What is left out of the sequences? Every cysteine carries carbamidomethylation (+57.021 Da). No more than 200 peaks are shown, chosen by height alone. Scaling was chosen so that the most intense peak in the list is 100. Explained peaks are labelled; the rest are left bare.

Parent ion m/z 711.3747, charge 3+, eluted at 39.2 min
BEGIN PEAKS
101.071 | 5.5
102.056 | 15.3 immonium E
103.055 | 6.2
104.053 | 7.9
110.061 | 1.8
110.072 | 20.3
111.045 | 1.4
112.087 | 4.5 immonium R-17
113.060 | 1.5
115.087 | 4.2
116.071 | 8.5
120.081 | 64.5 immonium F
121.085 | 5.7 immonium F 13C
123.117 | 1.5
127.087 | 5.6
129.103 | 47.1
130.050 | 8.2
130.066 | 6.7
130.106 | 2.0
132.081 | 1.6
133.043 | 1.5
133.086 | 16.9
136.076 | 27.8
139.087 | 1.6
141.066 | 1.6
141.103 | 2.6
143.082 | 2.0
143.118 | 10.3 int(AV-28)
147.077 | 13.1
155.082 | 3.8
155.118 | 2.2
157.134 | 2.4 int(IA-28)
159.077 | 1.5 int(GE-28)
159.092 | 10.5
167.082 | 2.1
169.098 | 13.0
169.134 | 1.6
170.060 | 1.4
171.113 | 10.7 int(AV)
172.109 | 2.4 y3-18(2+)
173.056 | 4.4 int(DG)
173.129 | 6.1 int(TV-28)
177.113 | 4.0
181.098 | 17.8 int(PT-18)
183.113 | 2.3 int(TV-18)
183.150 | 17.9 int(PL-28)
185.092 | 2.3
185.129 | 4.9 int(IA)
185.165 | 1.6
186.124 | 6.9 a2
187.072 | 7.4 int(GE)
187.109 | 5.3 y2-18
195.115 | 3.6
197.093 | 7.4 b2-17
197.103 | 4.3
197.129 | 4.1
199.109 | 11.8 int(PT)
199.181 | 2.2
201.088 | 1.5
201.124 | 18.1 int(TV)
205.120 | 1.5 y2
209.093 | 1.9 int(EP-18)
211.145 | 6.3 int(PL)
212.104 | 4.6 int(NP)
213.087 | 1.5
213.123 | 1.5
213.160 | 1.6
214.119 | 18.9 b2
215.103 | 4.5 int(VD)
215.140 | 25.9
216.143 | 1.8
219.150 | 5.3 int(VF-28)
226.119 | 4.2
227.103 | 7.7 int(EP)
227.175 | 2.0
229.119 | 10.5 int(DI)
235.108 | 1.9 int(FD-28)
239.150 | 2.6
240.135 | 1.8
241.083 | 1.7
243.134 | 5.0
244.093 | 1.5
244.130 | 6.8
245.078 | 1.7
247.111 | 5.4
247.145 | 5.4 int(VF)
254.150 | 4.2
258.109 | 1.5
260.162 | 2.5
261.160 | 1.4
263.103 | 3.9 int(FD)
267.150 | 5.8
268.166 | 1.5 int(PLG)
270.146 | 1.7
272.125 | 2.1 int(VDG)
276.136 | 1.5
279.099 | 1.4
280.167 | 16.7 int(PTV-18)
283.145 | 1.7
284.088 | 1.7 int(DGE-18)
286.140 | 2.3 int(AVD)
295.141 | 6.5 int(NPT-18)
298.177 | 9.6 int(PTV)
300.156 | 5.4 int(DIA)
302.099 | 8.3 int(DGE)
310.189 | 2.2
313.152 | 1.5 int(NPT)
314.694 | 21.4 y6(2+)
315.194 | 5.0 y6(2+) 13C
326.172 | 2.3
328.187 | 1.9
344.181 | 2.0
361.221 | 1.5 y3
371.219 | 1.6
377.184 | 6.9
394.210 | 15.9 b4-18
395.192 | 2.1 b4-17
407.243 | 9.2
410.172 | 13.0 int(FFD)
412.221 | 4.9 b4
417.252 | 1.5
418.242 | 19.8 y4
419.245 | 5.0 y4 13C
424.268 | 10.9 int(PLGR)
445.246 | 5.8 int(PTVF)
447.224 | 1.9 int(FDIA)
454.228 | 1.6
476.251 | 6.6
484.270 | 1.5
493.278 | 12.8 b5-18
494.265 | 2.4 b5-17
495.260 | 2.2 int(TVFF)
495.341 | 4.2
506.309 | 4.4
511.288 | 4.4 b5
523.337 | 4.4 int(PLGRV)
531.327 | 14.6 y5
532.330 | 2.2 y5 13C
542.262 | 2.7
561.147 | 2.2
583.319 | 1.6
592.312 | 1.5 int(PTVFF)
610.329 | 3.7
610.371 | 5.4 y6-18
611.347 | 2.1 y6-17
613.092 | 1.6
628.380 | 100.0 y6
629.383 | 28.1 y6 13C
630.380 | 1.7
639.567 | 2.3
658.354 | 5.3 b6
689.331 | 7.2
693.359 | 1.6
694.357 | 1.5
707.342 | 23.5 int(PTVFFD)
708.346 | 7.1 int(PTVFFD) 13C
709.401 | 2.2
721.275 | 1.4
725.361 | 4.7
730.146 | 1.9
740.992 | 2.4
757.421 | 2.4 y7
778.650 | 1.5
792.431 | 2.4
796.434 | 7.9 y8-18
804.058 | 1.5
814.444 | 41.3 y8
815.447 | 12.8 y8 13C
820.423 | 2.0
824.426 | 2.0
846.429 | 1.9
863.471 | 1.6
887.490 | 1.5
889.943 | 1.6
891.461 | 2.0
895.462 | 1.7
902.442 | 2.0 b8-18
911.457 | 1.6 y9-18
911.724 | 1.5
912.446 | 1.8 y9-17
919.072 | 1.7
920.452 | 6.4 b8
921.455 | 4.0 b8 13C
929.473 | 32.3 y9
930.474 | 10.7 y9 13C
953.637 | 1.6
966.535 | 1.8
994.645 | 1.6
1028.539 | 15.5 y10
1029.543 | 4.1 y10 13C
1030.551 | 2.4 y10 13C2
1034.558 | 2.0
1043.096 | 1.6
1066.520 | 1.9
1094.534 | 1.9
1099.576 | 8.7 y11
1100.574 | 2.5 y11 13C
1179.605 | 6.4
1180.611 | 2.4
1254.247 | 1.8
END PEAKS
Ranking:
1. VNPTVFFDIAVDGEPLGRVS: 99%
Monoisotopic mass: 2131.0950 Da; Explained intensity: 64%; Bond coverage: 15 of 19; Protein match: Peptidyl-prolyl cis-trans isomerase A (PPIA, P62937); Location: 2-21; Neutral mass: 2131.102 Da; Stretches of unproven order: V1-N2, P3-T4, F7-D8, V19-S20

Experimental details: This sample is of Homo sapiens origin. The study asks why the celiac disease associated HLA-DQ variants DQ2.5, DQ2.2 and DQ7.5 carry different disease risks by comparing the self-peptides they present. HLA-DQ molecules were affinity purified from nine EBV-transformed B-lymphoblastoid cell lines, three per DQ type, and the bound peptides were eluted. Each cell line had two biological experiments, each run in triplicate by LC-MS/MS, for label-free relative quantification and binding motif analysis. Experimental condition: strain: EBV-transformed B-lymphoblastoid cell line; material: cells; medium: RPMI with 10% fetal calf serum; extract: HLA-DQ bound peptides, anti-DQ affinity purification and acid elution; method: nano-LC C18, Q Exactive data-dependent acquisition, positive mode. Fragmentation method: HCD.